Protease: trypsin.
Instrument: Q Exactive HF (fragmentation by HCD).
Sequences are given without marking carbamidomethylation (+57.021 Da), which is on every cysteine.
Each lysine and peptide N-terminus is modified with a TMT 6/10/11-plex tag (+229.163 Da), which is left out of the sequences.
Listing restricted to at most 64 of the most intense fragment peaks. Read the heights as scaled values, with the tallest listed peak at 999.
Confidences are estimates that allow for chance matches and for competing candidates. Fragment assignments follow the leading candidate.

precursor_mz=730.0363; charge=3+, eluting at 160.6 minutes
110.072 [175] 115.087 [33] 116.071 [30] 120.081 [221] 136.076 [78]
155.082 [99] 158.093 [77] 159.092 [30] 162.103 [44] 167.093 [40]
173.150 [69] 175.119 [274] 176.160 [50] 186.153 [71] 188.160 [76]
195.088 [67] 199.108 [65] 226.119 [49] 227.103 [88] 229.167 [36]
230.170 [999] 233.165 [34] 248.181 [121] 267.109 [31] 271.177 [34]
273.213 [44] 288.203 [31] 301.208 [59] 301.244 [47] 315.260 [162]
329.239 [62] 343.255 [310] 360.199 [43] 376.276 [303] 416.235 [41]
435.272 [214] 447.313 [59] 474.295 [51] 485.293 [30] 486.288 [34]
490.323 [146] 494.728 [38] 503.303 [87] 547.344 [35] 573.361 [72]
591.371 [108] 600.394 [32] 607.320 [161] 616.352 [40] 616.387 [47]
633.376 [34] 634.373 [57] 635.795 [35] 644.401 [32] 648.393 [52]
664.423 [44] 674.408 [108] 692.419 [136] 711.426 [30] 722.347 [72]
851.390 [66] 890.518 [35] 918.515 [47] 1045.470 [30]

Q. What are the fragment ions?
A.
110.07,Imm-H
120.08,Imm-F
155.08,int PG
158.09,y1-NH3
167.09,int GH-CO
175.12,y1
195.09,int GH
199.11,int TP
226.12,int PGA
227.10,int PE
230.17,whole tag
267.11,int HE
271.18,y2-NH3
288.20,y2
315.26,a1
343.26,b1
435.27,y3
490.32,b2
494.73,y8 2+
573.36,b3-H2O
591.37,b3
607.32,y5
635.80,y12 2+
664.42,a4
674.41,b4-H2O
692.42,b4
722.35,y6
851.39,y7
890.52,a6
918.52,b6
1045.47,y9

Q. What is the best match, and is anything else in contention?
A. LFTTPEPGAGHEDGDFLR
Certainty: 0.99
Next best: nothing close

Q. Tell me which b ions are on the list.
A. b1, b2, b3, b4 and b6.